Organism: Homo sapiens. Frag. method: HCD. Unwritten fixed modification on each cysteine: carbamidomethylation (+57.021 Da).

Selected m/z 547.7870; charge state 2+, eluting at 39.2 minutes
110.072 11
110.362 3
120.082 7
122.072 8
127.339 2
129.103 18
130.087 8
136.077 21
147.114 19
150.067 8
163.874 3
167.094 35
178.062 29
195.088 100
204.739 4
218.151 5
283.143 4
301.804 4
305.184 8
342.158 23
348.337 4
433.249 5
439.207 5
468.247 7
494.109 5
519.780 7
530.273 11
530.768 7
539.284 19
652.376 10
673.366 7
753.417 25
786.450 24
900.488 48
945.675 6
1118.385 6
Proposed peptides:
* GHFTLAYSAK [99%]
Formula: C51H75N13O14 | Error: +3.5 ppm | Share of listed intensity explained: 69% | Bonds covered: 7 of 9 | Protein's organism: Homo sapiens | Observed mass: 1093.559 Da
Fragment annotation: {"110.07": "Imm-H", "120.08": "Imm-F", "129.10": "y1-H2O", "130.09": "y1-NH3", "136.08": "Imm-Y", "147.11": "y1", "167.09": "a2", "195.09": "b2", "218.15": "y2", "305.18": "y3", "342.16": "b3", "433.25": "int(FTLA)", "468.25": "y4", "539.28": "y5", "753.42": "y7", "900.49": "y8"}